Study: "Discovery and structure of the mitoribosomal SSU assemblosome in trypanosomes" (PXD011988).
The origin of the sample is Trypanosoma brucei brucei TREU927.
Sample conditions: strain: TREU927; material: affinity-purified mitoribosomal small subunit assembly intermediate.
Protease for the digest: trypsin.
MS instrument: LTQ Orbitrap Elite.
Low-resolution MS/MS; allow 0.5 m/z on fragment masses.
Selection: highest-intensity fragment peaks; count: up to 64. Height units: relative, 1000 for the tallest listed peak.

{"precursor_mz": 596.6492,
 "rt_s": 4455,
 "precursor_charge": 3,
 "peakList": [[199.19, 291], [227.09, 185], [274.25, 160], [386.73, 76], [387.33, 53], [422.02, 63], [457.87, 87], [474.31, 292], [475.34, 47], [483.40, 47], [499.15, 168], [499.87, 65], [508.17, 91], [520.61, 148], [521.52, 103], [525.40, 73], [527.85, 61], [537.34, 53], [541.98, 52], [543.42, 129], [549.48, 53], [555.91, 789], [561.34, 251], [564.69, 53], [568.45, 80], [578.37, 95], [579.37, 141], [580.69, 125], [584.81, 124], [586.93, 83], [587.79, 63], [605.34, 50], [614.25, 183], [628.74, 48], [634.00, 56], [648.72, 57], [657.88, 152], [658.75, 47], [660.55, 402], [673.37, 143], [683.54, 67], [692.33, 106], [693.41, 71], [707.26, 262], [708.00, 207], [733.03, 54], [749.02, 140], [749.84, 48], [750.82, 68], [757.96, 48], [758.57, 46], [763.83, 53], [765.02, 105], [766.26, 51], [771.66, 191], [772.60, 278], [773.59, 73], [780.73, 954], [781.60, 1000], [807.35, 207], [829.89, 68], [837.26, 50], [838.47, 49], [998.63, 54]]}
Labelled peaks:
mz,ion
274.25,y2+
457.87,b9++
474.31,y4+
475.34,y4+ isotope
508.17,b10++
543.42,y5-H2O+
555.91,b11-H2O++
561.34,y5+
614.25,b12++
657.88,b13++
660.55,y6+
673.37,b6+
692.33,b14-H2O++
749.02,b15-H2O++
757.96,b15++
772.60,b7+
807.35,b16++
Leading candidate: HDDSFAVAATLVSSLVR (confident)
Modifications: none
Precursor mass error: +2.5 ppm
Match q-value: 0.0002
Source protein: Uncharacterized protein (Tb06.3D8.320, Q583U2)
Residues: 395-411
Order taken from the database: H1-A6, S14-L15